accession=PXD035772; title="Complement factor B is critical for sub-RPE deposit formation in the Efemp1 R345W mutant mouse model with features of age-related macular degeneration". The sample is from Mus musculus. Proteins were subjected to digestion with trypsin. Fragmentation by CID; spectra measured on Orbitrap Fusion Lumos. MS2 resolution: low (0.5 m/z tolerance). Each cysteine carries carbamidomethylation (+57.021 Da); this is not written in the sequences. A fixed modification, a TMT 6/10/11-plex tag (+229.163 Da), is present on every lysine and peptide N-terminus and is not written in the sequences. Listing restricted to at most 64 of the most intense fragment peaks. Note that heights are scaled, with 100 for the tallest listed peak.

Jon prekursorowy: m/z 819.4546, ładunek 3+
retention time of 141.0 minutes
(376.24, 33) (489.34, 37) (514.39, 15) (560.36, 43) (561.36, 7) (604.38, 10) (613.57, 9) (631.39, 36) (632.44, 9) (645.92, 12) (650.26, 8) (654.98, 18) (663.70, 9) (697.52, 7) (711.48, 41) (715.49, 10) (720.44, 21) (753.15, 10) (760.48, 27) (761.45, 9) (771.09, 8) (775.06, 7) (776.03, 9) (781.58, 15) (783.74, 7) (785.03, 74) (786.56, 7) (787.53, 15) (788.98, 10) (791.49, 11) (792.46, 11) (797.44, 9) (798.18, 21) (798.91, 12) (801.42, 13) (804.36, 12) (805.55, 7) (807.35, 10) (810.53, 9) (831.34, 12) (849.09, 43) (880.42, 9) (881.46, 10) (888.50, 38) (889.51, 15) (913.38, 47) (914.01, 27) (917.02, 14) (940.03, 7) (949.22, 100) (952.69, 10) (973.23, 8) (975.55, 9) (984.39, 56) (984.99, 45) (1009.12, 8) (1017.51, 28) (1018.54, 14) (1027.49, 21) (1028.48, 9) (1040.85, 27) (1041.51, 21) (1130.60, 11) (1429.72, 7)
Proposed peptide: VLAHTEM[+15.9949]PTTLEGAEAAIK, 99%
Mods: oxidation on M7; Formula: C102[13C]8H184N24[15N]2O34S; Calculated monoisotopic mass: 2455.3398 Da; Intensity explained: 73%; Bonds covered: 13 of 18; Protein: Spectrin beta chain, non-erythrocytic 1 (Sptbn1, Q62261)
Marked peaks: y(1) 376.24 | y(2) 489.34 | b(7)++ 514.39 | y(3) 560.36 | y(3) isotope 561.36 | b(9)-H2O++ 604.38 | b(9)++ 613.57 | y(4) 631.39 | y(4) isotope 632.44 | b(4) 650.26 | b(10)-H2O++ 654.98 | b(10)++ 663.70 | b(11)-H2O++ 711.48 | y(12)++ 715.49 | b(11)++ 720.44 | y(5) 760.48 | y(5) isotope 761.45 | b(12)-H2O++ 776.03 | b(12)++ 785.03 | y(13)++ 788.98 | b(13)-H2O++ 804.36 | y(6) 831.34 | b(14)++ 849.09 | b(6) 880.42 | y(7) 888.50 | y(7) isotope 889.51 | b(15)++ 913.38 | b(16)-H2O++ 940.03 | b(16)++ 949.22 | b(17)-H2O++ 975.55 | b(17)++ 984.39 | y(8) 1017.51 | y(8) isotope 1018.54 | b(7) 1027.49 | b(7) isotope 1028.48 | b(18)++ 1041.51 | y(9) 1130.60 | y(12) 1429.72